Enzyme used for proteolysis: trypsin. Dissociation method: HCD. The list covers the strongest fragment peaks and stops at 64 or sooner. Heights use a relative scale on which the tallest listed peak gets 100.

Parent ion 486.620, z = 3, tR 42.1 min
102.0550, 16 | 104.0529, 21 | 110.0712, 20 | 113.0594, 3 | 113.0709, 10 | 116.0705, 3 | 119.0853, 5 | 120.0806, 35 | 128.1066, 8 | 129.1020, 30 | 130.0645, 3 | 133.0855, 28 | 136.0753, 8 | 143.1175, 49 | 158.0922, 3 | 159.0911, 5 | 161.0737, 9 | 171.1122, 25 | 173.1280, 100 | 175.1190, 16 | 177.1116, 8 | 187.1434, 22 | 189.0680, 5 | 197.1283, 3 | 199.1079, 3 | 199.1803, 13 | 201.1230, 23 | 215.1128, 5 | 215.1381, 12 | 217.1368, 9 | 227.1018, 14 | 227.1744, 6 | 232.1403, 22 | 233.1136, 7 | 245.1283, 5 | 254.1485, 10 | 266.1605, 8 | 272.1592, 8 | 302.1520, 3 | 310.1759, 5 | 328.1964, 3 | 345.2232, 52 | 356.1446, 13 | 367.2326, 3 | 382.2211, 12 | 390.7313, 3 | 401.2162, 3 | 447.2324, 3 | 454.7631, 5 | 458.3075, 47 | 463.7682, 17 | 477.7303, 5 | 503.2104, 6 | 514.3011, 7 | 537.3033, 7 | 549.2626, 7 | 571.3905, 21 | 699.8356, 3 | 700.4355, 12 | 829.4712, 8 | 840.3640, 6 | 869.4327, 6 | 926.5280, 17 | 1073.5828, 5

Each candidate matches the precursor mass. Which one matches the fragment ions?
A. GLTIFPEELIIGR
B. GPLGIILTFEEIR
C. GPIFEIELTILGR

(A)

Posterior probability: 99%
Peak identities:
* 102.06 = imm(E)
* 120.08 = imm(F)
* 143.12 = a2
* 158.09 = y1-NH3
* 171.11 = b2
* 175.12 = y1
* 187.14 = int(LT-CO)
* 197.13 = int(LT-H2O)
* 199.11 = int(PE-CO)
* 199.18 = int(LI-CO)
* 215.11 = y2-NH3
* 215.14 = int(LT)
* 227.10 = int(PE)
* 227.17 = int(LI)
* 232.14 = y2
* 245.13 = int(FP)
* 254.15 = b3-H2O
* 272.16 = b3
* 328.20 = y3-NH3
* 345.22 = y3
* 356.14 = int(PEE)
* 367.23 = b4-H2O
* 454.76 = y8-H2O(2+)
* 458.31 = y4
* 463.77 = y8(2+)
* 503.21 = int(FPEE)
* 514.30 = b5-H2O
* 537.30 = y9(2+)
* 571.39 = y5
* 700.44 = y6
* 829.47 = y7
* 869.43 = b8-H2O
* 926.53 = y8